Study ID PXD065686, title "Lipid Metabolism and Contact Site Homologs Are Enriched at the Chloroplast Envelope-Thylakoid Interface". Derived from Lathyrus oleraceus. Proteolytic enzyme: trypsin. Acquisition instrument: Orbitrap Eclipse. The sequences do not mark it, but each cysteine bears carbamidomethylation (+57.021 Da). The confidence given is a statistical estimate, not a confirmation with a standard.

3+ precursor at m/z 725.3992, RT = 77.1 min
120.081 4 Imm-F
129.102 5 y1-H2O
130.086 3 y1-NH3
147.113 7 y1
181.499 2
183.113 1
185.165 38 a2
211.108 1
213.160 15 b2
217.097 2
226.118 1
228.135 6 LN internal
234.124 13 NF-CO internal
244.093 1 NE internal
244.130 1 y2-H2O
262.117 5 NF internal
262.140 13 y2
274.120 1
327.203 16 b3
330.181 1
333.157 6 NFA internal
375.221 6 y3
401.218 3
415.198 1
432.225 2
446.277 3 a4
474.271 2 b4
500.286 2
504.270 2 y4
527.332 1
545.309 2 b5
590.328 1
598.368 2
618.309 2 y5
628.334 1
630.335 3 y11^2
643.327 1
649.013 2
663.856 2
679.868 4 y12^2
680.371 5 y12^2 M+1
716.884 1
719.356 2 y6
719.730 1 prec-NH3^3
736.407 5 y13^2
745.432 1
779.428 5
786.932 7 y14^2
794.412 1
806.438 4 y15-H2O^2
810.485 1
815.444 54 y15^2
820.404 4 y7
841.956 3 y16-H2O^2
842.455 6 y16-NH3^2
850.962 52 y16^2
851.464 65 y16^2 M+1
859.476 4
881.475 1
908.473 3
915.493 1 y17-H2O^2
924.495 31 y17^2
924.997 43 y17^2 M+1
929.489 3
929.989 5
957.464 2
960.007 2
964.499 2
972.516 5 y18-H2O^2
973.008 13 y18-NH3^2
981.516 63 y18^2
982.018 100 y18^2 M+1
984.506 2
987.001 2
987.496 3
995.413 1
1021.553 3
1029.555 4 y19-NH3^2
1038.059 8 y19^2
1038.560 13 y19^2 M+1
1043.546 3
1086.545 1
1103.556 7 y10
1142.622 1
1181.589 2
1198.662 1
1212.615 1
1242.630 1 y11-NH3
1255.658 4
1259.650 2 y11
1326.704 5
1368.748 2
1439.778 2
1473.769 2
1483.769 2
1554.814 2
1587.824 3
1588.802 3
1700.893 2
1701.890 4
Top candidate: VLNFAGTLVRPSVTTNEIDK 0.99
Calculated mass: 2173.1743 Da | Bond coverage: 17 of 19 | Protein match: Methionine aminopeptidase (KIW84_022871, A0A9D5B5R8) | Protein's organism: Pisum sativum | Neutral mass: 2173.176 Da